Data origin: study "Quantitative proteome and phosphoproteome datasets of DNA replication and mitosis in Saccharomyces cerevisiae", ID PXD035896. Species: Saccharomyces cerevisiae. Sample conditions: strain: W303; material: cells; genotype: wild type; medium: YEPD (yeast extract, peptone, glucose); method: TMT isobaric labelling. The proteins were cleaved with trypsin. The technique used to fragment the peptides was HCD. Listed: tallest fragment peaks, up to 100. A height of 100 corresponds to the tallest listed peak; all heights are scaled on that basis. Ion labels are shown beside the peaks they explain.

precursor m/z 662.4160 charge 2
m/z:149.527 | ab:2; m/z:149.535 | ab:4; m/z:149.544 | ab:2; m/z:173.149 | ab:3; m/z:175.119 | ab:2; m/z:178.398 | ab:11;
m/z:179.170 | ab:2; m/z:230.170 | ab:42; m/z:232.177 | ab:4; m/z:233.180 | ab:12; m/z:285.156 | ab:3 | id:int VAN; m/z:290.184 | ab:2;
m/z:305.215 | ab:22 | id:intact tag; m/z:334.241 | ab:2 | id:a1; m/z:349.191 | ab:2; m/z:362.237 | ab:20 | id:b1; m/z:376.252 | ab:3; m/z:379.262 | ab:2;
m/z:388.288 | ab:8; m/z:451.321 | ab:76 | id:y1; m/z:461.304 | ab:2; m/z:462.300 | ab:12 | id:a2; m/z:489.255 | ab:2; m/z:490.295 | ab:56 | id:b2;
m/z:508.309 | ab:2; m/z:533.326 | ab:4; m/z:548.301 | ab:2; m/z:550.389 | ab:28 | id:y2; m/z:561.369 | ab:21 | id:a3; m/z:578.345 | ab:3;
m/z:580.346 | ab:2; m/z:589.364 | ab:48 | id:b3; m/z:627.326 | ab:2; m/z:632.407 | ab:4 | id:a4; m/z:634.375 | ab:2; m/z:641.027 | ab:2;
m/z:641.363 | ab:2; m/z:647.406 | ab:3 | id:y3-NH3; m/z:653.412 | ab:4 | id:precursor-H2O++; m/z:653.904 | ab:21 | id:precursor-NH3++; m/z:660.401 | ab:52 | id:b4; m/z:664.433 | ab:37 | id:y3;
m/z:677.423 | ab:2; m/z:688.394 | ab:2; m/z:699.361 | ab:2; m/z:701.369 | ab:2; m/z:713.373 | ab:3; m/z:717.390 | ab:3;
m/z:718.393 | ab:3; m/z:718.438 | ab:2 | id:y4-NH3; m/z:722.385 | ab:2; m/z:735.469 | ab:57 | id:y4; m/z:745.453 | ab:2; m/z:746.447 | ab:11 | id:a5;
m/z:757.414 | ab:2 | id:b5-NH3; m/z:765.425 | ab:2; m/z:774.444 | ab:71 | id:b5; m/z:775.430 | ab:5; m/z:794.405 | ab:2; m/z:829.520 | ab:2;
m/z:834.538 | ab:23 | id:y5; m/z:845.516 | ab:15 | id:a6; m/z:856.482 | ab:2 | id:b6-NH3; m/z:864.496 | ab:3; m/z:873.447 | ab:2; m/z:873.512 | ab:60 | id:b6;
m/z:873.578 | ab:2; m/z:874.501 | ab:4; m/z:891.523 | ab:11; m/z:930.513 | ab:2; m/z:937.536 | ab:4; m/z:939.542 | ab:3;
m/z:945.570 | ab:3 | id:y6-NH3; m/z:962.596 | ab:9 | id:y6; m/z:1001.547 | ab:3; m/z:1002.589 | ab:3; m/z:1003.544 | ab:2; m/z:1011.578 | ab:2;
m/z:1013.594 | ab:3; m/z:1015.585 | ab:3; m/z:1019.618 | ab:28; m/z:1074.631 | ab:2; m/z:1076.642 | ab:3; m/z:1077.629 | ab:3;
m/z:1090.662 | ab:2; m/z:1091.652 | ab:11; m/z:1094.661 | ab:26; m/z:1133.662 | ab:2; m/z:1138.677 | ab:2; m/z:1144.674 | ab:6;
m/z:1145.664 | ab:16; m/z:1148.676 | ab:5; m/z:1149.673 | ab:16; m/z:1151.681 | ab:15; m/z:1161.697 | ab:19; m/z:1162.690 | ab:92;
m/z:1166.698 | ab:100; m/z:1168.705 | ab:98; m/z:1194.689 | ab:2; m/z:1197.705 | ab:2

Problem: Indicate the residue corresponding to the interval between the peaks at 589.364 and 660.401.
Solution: The gap is 71.037, which matches alanine (A), residue mass 71.037.

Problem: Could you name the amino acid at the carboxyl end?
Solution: K = lysine.

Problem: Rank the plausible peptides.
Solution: [+304.2071]-GQVANVK[+304.2071] (confidence 99%)